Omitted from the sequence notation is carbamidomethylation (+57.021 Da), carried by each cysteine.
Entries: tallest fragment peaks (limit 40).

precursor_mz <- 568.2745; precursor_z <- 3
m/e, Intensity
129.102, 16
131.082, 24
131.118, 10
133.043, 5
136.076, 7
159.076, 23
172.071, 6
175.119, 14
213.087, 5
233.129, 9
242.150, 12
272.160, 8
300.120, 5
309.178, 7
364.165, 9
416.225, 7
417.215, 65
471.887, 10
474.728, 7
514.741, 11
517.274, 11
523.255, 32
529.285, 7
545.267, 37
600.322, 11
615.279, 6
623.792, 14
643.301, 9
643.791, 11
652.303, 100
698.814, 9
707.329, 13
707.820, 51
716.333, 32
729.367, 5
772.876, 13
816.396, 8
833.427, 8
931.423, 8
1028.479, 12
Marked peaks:
175.119,y1
309.178,y5++
833.427,y7
417.215,y7++
474.728,y8++
523.255,y9++
623.792,y11++
652.303,y12++
716.333,y13++
772.876,y14++
159.076,b2
272.160,b3
529.285,y4-NH3
600.322,y5-NH3
729.367,y6-NH3
816.396,y7-NH3
931.423,y8-NH3
1028.479,y9-NH3
514.741,y9-NH3++
615.279,y11-NH3++
643.301,y12-H2O++
643.791,y12-NH3++
707.329,y13-H2O++
707.820,y13-NH3++
131.082,a2
172.071,internal GN
213.087,internal PD
242.150,internal LQ
300.120,internal SPD
Sequence: SALQGNSPDSEASRQR, 99%
Monoisotopic mass: 1701.8030 Da
Intensity explained: 80%
Order not fixed by the main ion series: S1-A2, N6-S7, S10-E11, A12-Q15

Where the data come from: Experimental condition: run type: standard. Frag. method: HCD. The sample consists of synthetic peptides.